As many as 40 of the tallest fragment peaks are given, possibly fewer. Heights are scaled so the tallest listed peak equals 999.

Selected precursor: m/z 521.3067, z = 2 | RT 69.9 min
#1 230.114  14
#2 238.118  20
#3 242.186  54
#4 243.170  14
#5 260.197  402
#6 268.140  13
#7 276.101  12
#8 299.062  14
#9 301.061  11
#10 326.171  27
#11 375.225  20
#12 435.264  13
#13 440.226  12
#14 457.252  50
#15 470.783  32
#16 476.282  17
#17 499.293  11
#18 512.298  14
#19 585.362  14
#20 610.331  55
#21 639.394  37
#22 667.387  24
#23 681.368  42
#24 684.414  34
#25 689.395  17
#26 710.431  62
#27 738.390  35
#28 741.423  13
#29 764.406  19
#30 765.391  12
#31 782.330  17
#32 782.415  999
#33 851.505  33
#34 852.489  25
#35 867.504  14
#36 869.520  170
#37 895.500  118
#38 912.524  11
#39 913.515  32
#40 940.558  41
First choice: TAGARPIDLK (99%)
PTMs: none
Elemental formula: C45H80N14O14
Calculated mass: 1040.5978 Da
Error: +1.0 ppm
Share of listed intensity explained: 84%
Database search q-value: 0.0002
Residues the ladder does not order: A4-R5, P6-I7
What each peak is:
y2: 260.197
y3: 375.225
y5: 585.362
y8: 869.520
y8^2: 435.264
y9: 940.558
y9^2: 470.783
b3: 230.114
b5: 457.252
b7: 667.387
b8: 782.415
b9: 895.500
y2-18: 242.186
y2-17: 243.170
y8-18: 851.505
y8-17: 852.489
b5-17: 440.226
b8-18: 764.406
b8-17: 765.391
a7: 639.394
a9: 867.504
prec-18^2: 512.298
int PID: 326.171

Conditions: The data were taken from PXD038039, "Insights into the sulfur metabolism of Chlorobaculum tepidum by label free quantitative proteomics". Sample from Chlorobaculum tepidum TLS. The sample: material: whole cell lysate; time: 40 hours post incubation. Cleavage enzyme: trypsin. Fragmentation = HCD.